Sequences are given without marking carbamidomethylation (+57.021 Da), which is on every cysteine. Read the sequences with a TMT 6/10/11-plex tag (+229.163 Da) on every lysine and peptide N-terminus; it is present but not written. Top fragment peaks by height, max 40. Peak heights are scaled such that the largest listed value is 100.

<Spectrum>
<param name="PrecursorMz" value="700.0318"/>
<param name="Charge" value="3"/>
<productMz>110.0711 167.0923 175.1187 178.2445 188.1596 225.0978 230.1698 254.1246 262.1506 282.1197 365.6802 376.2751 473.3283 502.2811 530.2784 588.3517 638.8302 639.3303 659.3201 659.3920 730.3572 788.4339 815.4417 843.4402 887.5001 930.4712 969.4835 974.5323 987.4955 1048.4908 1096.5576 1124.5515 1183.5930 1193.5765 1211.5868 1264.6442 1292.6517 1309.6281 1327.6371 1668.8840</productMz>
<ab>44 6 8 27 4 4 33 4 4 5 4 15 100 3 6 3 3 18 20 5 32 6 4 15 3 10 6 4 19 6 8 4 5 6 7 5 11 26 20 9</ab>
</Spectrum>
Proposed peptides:
#1 DNAEAISGHSVEADPK, probability 99%
Calculated monoisotopic mass: 2097.0744 Da; Matched intensity: 72%; Protein: Biorientation of chromosomes in cell division protein 1-like 1 (BOD1L1, Q8NFC6); Location: 2744-2759; Species: Homo sapiens; Measured neutral mass: 2097.074 Da; Order not shown by the fragments: D1-A3
Peak assignments: imm. H (110.0711), int HS (225.0978), cleaved tag (230.1698), int SGH (282.1197), y1 (376.2751), y2 (473.3283), a3 (502.2811), b3 (530.2784), y3 (588.3517), b4 (659.3201), y4 (659.3920), b5 (730.3572), y5 (788.4339), a6 (815.4417), b6 (843.4402), y6 (887.5001), b7 (930.4712), b8-H2O (969.4835), y7 (974.5323), b8 (987.4955), a9 (1096.5576), b9 (1124.5515), a10 (1183.5930), b10-H2O (1193.5765), b10 (1211.5868), b11-H2O (1292.6517)

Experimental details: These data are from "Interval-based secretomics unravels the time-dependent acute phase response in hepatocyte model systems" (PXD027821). The sample originates from Homo sapiens. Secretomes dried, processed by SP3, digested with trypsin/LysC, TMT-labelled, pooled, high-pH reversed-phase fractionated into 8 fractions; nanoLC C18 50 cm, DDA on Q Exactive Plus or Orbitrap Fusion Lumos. Sample details: material: secretome (cell culture supernatant). Digestion protease: trypsin.